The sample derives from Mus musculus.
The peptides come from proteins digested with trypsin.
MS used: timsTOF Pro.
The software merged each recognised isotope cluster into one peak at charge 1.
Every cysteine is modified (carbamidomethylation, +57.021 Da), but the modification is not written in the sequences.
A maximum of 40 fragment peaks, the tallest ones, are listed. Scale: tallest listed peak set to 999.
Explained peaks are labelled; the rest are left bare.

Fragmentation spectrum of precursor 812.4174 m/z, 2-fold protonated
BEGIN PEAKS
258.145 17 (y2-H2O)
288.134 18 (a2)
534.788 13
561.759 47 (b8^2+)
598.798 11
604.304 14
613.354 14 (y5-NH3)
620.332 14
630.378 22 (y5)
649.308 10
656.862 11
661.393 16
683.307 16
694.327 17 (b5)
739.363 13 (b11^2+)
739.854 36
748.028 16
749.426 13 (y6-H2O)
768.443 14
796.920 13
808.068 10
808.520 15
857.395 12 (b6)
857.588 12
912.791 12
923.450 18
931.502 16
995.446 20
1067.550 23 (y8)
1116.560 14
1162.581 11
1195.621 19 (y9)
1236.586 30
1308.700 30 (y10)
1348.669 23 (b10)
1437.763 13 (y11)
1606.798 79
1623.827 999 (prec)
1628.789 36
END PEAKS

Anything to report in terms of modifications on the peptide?
Nope.

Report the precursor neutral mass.
1622.820 Da. Working: subtract the proton mass 1.00728 from the m/z, then multiply by 2.

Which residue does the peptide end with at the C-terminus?
Lysine, written K.

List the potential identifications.
WELQHYHQLLEK
Probability correct: 0.99
Other possibilities: none close

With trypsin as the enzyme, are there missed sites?
Zero missed sites.